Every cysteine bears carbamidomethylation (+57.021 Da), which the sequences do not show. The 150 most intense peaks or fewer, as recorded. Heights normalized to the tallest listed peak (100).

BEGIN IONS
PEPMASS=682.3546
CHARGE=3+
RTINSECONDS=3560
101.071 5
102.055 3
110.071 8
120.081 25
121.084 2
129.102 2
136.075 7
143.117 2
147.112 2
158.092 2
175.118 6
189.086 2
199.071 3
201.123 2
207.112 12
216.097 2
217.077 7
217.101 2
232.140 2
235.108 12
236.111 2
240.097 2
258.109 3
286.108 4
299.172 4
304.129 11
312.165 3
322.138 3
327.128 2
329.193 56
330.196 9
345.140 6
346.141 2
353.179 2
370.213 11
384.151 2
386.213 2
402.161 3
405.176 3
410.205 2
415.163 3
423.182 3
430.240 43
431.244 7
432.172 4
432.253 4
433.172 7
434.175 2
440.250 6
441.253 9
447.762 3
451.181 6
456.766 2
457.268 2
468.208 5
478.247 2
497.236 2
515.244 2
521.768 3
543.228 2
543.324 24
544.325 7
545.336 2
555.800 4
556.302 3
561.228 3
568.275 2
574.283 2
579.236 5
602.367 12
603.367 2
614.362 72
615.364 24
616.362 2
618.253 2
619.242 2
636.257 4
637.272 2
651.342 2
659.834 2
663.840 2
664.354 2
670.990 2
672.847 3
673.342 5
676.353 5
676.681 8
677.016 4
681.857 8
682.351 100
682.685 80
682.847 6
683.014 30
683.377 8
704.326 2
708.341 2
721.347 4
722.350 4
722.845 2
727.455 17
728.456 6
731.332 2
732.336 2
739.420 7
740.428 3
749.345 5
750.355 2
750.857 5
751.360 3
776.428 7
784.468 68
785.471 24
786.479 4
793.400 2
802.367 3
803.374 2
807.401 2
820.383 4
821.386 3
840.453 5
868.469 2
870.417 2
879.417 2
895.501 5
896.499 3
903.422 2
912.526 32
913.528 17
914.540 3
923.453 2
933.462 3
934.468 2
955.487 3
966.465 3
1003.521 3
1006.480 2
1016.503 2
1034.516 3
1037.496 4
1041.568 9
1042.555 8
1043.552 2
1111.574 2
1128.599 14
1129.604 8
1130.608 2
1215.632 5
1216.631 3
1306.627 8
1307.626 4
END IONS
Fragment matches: 175.118 y1 +R, 432.253 y4 +GSI, 545.336 y5 +I, 602.367 y6 +G, 739.420 y7 +H, 370.213 y7++, 868.469 y8 +E, 955.487 y9 +S, 478.247 y9++, 521.768 y10++ +S, 659.834 y12++ +LY, 966.465 y17++, 840.453 b7, 1003.521 b8 +Y, 1306.627 b11 +SSE, 722.350 b12++ +H, 750.857 b13++ +G, 807.401 b14++ +I, 879.417 b16++ +GS, 158.092 y1-NH3, 708.341 y13-H2O++, 870.417 b16-H2O++, 676.353 prec-H2O+++, 676.681 prec-NH3+++, 682.351 prec+++, 102.055 E immonium, 110.071 H immonium, 136.075 Y immonium, 603.367 y6 iso1, 677.016 prec-NH3+++ iso1, 682.685 prec+++ iso1, 683.014 prec+++ iso2, 740.428 y7 iso1, 751.360 b13++ iso1, 1307.626 b11 iso1
Peptide: LLDRNDLYSSEHGIGSIR - 99%
Intensity explained: 30%; Bonds covered: 12 of 17; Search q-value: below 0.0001; Measured neutral mass: 2044.042 Da; Stretches of unproven order: L2-D6, G15-S16
Likely co-fragmented peptide: FSSEQGIALTPGR, charge 2, m/z 681.85; its peaks: 232.140 y2, 235.108 b2, 322.138 b3, 329.193 y3, 430.240 y4, 451.181 b4, 543.324 y5, 579.236 b5, 614.362 y6, 636.257 b6, 749.345 b7, 784.468 y8, 820.383 b8, 912.526 y9, 933.462 b9, 1034.516 b10, 1041.568 y10, 1128.599 y11, 1215.632 y12

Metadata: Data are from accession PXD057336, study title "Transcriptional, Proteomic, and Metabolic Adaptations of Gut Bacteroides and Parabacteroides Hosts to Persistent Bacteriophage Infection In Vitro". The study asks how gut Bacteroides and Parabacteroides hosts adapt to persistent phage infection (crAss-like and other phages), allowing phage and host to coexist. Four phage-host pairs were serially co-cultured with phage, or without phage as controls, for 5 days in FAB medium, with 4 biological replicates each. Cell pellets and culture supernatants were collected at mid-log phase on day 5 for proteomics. Proteins were proteolysed with trypsin. MS2 spectra: HCD, acquired on Orbitrap Exploris 480.